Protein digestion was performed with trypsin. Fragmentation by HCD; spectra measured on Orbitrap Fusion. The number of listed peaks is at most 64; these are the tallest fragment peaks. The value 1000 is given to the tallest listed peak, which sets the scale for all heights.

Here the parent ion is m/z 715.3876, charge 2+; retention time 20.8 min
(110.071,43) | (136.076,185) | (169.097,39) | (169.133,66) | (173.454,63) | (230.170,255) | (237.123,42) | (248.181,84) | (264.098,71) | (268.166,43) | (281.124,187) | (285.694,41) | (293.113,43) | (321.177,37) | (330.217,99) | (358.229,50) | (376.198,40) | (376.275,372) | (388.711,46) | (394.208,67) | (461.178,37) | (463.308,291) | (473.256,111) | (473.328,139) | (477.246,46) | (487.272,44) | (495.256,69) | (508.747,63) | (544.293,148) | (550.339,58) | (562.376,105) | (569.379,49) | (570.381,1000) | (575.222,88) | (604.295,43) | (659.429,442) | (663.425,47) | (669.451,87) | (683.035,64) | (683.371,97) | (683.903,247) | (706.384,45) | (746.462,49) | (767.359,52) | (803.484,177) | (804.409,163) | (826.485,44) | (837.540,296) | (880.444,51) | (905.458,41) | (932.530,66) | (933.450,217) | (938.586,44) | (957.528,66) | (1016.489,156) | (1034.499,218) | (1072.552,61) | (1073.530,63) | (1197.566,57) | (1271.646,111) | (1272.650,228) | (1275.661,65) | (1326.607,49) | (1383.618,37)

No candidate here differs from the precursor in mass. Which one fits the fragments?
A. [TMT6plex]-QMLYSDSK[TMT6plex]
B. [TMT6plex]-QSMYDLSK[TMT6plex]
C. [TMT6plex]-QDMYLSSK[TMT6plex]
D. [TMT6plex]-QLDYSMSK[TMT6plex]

Result: C, [TMT6plex]-QDMYLSSK[TMT6plex].

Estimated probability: 90%
Peak assignments: 376.275 y1 +K[TMT6plex]; 463.308 y2 +S; 550.339 y3 +S; 663.425 y4 +L; 826.485 y5 +Y; 957.528 y6 +M; 1072.552 y7 +D; 358.229 b1 +[TMT6plex]-Q; 473.256 b2 +D; 604.295 b3 +M; 767.359 b4 +Y; 880.444 b5 +L; 706.384 parent-H2O 2+; 136.076 Imm-Y; 230.170 tag ion